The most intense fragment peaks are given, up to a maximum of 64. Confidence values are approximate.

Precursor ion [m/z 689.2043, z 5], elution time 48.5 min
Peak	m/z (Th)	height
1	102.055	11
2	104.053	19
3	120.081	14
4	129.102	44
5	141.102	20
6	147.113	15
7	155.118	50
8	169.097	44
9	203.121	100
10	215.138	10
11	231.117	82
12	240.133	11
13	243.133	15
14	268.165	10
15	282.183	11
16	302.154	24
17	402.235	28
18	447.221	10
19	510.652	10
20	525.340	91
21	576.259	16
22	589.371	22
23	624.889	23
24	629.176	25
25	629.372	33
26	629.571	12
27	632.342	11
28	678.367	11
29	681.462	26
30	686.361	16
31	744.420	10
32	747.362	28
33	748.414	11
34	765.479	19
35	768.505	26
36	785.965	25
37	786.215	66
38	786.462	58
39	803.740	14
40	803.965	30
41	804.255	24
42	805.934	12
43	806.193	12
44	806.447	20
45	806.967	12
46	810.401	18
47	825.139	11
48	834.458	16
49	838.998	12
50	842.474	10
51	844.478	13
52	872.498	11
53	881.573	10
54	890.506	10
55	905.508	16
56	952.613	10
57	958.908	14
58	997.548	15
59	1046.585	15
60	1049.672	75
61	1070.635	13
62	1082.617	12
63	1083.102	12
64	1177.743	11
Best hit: VMAPAVNELADIVSKKVFPAIAGAPALSPKPLVK
Confidence: very likely, 90%
Theoretical neutral mass: 3440.9833 Da | Error: +0.5 ppm | Intensity explained: 46% | Cleavages seen: 12 of 33 | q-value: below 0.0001 | Source protein: Hyalurononglucosaminidase (Amuc_0052, B2ULA9) | Protein positions: 562-595 | Observed mass: 3440.985 Da | Order not shown by the fragments: V1-M2, P4-V17, P19-I21, G23-A24, P29-V33
What each peak is: 203.121 = a2, 525.340 = y10 2+, 231.117 = b2, 1049.672 = y10, 129.102 = y1-H2O, 681.462 = y6, 768.505 = y7, 302.154 = b3, 624.889 = y13 2+, 589.371 = y12 2+, 104.053 = imm(M), 765.479 = y16 2+, 147.113 = y1, 120.081 = imm(F), 838.998 = y17 2+, 240.133 = internal-APA, 1177.743 = y12, 102.055 = imm(E), 282.183 = internal-PAI, 952.613 = y9, 510.652 = y16 3+, 881.573 = y8, 268.165 = internal-PAV

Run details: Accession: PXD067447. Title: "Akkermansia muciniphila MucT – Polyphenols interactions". Biological source: Akkermansia muciniphila ATCC BAA-835. Recorded for this sample: strain: MucT (ATCC BAA-835); material: cells; medium: basal medium; treatment: vehicle control; time: 12 h. Peptides were generated by digestion with trypsin. The measurements used Orbitrap Exploris 480 as the mass spectrometer and HCD for fragmentation.